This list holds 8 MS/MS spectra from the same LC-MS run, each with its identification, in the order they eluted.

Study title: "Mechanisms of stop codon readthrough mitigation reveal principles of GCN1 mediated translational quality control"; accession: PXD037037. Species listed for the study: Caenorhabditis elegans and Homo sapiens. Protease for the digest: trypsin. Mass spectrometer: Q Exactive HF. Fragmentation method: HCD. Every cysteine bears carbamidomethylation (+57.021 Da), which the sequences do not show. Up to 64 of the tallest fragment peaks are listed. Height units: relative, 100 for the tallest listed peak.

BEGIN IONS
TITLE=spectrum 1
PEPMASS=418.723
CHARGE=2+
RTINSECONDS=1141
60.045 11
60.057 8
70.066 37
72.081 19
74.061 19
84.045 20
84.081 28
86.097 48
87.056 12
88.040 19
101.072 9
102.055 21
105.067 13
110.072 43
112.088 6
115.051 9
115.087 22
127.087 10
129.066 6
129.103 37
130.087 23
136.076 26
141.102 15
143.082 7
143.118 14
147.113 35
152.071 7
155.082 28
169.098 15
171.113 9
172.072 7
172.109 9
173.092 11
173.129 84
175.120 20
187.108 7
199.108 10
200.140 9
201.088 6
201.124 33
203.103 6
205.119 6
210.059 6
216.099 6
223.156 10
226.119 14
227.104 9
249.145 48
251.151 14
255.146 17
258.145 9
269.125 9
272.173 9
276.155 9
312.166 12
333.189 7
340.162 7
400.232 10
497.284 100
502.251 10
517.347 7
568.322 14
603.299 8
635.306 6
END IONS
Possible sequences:
- GGGPAPGAPR (0.99)
Explained peaks: 175.120: y1, 272.173: y2, 400.232: y4, 497.284: y5, 249.145: y5^2, 568.322: y6, 333.189: y7^2, 115.051: b2, 172.072: b3, 269.125: b4, 340.162: b5, 255.146: y2-17, 87.056: a2, 312.166: a5, 226.119: int GPA, 70.066: imm P, 112.088: imm R-17

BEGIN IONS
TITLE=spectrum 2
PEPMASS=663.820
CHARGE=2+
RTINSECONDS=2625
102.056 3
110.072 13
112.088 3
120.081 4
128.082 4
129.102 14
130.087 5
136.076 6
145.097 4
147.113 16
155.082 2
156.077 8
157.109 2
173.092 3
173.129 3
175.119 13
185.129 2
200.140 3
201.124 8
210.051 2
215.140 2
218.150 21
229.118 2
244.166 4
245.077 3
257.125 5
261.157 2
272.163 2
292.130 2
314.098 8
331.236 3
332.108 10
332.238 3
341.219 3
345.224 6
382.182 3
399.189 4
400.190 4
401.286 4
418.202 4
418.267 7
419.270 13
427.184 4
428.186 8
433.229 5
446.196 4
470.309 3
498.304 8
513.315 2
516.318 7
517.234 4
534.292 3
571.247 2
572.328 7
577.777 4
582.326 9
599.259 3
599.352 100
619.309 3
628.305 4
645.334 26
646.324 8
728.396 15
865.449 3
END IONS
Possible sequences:
- ATSSDHPDDILR (0.99)
Explained peaks: 175.119: y1, 401.286: y3, 516.318: y4, 728.396: y6, 865.449: y7, 433.229: y7^2, 577.777: y10^2, 628.305: y11^2, 173.092: b2, 157.109: y1-18, 498.304: y4-18, 155.082: b2-18, 145.097: a2, 110.072: imm H, 112.088: imm R-17

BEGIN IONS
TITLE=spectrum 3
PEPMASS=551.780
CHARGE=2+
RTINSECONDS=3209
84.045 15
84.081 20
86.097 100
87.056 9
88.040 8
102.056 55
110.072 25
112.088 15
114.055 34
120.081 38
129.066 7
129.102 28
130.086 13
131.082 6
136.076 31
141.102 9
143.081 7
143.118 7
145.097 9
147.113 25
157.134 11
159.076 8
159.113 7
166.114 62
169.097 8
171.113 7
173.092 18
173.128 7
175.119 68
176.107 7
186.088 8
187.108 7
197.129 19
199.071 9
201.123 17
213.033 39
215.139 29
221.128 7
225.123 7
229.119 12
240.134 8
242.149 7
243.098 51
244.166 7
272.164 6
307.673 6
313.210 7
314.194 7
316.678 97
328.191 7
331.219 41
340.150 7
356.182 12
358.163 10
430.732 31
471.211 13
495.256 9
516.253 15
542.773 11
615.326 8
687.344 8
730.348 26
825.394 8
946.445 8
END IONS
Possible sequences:
- [Acetyl]-AEIDVSDRR (0.99)
Explained peaks: 175.119: y1, 331.219: y2, 316.678: y5^2, 430.732: y7^2, 495.256: y8^2, 114.055: b1, 243.098: b2, 356.182: b3, 471.211: b4, 313.210: y2-18, 314.194: y2-17, 516.253: y4-17, 615.326: y5-17, 307.673: y5-18^2, 730.348: y6-17, 328.191: a3, 542.773: p-18^2, 159.113: int VS-28, 169.097: int VS-18, 187.108: int VS, 201.123: int ID-28, 229.119: int ID, 340.150: int EID-18, 358.163: int EID, 84.045: imm E-18, 86.097: imm L/I, 88.040: imm D, 102.056: imm E, 112.088: imm R-17

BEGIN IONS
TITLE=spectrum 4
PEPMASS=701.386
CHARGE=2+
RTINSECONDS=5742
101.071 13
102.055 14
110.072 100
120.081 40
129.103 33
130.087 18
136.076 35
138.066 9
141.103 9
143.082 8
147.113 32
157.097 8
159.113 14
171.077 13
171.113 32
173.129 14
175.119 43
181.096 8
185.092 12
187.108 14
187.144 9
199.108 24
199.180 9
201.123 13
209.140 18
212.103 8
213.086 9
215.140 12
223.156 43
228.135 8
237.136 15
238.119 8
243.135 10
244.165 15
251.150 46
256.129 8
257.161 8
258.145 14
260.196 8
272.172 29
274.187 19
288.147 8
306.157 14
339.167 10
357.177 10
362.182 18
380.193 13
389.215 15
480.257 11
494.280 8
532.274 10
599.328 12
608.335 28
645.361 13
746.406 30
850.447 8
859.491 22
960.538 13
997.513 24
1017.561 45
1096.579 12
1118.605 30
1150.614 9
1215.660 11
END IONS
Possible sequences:
- VSPTGTLTIEEVR (0.99)
Explained peaks: 175.119: y1, 274.187: y2, 532.274: y4, 645.361: y5, 746.406: y6, 859.491: y7, 960.538: y8, 1017.561: y9, 1118.605: y10, 1215.660: y11, 608.335: y11^2, 187.108: b2, 257.161: y2-17, 599.328: y11-18^2, 159.113: a2, 238.119: int PTG-18, 256.129: int PTG, 357.177: int PTGT, 102.055: imm E

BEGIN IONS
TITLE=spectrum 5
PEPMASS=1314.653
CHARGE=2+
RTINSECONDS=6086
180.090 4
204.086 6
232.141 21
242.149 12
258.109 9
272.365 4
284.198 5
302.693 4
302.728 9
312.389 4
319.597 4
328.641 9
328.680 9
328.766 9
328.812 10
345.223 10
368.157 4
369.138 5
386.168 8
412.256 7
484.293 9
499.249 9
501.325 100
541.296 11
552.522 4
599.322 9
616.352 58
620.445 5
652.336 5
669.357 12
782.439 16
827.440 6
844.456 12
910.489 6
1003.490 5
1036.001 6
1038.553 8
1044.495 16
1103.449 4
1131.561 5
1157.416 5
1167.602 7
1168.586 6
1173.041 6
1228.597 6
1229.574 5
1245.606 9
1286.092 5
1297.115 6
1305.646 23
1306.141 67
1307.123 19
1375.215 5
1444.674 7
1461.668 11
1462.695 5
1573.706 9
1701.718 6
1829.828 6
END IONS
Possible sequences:
- AVIQEQLQQESENSAELDDIRGR (0.99)
Explained peaks: 232.141: y2, 501.325: y4, 616.352: y5, 844.456: y7, 1131.561: y10, 1245.606: y11, 1461.668: y13, 1044.495: y18^2, 1173.041: y20^2, 1229.574: y21^2, 284.198: b3, 412.256: b4, 541.296: b5, 669.357: b6, 782.439: b7, 910.489: b8, 1038.553: b9, 1167.602: b10, 484.293: y4-17, 599.322: y5-17, 827.440: y7-17, 1228.597: y11-17, 1444.674: y13-17, 1573.706: y14-17, 1829.828: y16-17, 1036.001: y18-17^2, 652.336: b6-17, 1305.646: p-18^2, 1306.141: p-17^2, 242.149: int IQ, 258.109: int QE, 368.157: int QEQ-18, 386.168: int QEQ, 499.249: int IQEQ

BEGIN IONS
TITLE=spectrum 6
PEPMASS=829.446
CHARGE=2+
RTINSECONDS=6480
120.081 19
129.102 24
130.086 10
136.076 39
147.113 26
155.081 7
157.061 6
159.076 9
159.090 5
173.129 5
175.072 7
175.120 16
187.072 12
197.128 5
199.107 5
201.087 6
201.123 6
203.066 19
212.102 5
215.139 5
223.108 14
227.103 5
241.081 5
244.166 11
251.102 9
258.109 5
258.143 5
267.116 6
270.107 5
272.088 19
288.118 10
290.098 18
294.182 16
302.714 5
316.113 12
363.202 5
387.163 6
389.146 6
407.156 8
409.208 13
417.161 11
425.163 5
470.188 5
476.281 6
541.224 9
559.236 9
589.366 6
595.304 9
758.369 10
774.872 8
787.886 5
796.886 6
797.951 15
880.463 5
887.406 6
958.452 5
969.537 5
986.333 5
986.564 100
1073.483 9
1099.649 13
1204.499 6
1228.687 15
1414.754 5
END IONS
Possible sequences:
- AATGEEIPNSVLLTSR (0.99)
Explained peaks: 175.120: y1, 363.202: y3, 476.281: y4, 589.366: y5, 986.564: y9, 1099.649: y10, 1228.687: y11, 1414.754: y13, 559.236: b6, 969.537: y9-17, 541.224: b6-18, 270.107: int TGE-18, 288.118: int TGE, 316.113: int GEE, 417.161: int TGEE

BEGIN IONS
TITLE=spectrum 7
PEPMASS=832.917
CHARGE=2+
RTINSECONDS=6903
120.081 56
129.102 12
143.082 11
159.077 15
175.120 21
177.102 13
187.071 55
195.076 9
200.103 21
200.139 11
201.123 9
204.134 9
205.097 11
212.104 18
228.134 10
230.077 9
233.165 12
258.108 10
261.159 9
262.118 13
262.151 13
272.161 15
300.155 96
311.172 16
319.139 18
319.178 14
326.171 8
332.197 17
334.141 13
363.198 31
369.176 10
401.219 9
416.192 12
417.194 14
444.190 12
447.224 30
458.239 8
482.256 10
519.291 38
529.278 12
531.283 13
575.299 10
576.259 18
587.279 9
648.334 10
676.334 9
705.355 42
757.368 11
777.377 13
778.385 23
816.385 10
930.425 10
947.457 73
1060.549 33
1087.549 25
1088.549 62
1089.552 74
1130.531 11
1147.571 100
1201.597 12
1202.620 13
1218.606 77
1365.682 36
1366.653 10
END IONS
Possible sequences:
- DALFASLNQGEGVTSR (0.99)
Explained peaks: 175.120: y1, 262.151: y2, 363.198: y3, 519.291: y5, 648.334: y6, 705.355: y7, 947.457: y9, 1060.549: y10, 1147.571: y11, 1218.606: y12, 1365.682: y13, 187.071: b2, 300.155: b3, 447.224: b4, 816.385: y8-17, 930.425: y9-17, 1130.531: y11-17, 1201.597: y12-17, 587.279: b6-18, 159.077: a2, 272.161: a3, 200.139: int LN-28, 201.123: int SL, 228.134: int LN, 233.165: int LF-28, 261.159: int LF, 332.197: int ALF, 120.081: imm F

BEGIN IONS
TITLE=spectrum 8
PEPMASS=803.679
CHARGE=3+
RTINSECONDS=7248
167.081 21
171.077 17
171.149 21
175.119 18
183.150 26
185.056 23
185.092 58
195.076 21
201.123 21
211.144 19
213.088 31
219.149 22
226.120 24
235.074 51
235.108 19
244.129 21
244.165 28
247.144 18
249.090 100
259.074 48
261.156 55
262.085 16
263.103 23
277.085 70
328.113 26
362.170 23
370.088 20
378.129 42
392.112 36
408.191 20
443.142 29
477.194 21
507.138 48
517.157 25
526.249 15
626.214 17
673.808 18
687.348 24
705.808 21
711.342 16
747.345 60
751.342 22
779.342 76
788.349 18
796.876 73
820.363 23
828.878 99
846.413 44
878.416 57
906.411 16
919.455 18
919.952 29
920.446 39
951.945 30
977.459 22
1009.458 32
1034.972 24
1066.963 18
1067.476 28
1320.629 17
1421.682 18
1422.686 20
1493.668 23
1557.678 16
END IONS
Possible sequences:
- M[Oxidation]EDDFVVFCIRDDAGTNM[Oxidation]NK (0.99)
Explained peaks: 261.156: y2, 408.191: y3, 751.342: y7, 705.808: y12^2, 1557.678: y13, 779.342: y13^2, 828.878: y14^2, 878.416: y15^2, 951.945: y16^2, 1009.458: y17^2, 1066.963: y18^2, 277.085: b2, 392.112: b3, 507.138: b4, 244.129: y2-17, 673.808: y12-64^2, 747.345: y13-64^2, 796.876: y14-64^2, 820.363: y14-17^2, 846.413: y15-64^2, 919.952: y16-64^2, 977.459: y17-64^2, 1034.972: y18-64^2, 213.088: b2-64, 259.074: b2-18, 328.113: b3-64, 443.142: b4-64, 788.349: b7-64, 249.090: a2, 362.170: int DFV, 378.129: int DDF, 477.194: int DDFV, 920.446: y16-64^2 M+1